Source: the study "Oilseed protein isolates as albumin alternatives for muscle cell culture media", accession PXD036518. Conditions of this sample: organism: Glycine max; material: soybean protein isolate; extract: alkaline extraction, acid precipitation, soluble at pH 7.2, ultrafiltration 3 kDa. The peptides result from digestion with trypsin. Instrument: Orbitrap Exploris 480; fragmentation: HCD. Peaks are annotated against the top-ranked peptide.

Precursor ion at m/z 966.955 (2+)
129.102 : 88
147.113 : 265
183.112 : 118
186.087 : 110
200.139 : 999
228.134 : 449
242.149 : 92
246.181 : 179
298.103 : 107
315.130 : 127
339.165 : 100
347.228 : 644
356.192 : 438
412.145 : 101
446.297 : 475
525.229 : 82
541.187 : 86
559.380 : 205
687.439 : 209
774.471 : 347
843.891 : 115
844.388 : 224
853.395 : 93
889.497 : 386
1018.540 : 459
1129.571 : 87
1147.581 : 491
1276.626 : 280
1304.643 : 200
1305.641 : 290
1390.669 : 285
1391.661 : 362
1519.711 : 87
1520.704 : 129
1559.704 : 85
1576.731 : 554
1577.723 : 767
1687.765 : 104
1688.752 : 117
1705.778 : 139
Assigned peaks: y(1) (147.11) | y(2) (246.18) | y(3) (347.23) | y(4) (446.30) | y(5) (559.38) | y(7) (687.44) | y(8) (774.47) | y(9) (889.50) | y(10) (1018.54) | y(11) (1147.58) | y(12) (1276.63) | y(13) (1391.66) | y(14) (1520.70) | y(15) (1577.72) | y(16) (1705.78) | y(16)++ (853.40) | b(2) (228.13) | b(3) (356.19) | y(1)-H2O (129.10) | y(11)-H2O (1129.57) | y(15)-H2O (1559.70) | y(16)-H2O (1687.77) | y(16)-NH3 (1688.75) | y(16)-H2O++ (844.39) | b(3)-NH3 (339.17) | b(5)-NH3 (525.23) | a(2) (200.14) | QG internal (186.09) | LQ internal (242.15) | QGE internal (315.13)
Possible identities:
- NLQGEN(deam)EEEDSGAIVTVK (0.90)
Modified residues: deamidation on N6; Calculated mass: 1931.8960 Da; Organism: Glycine max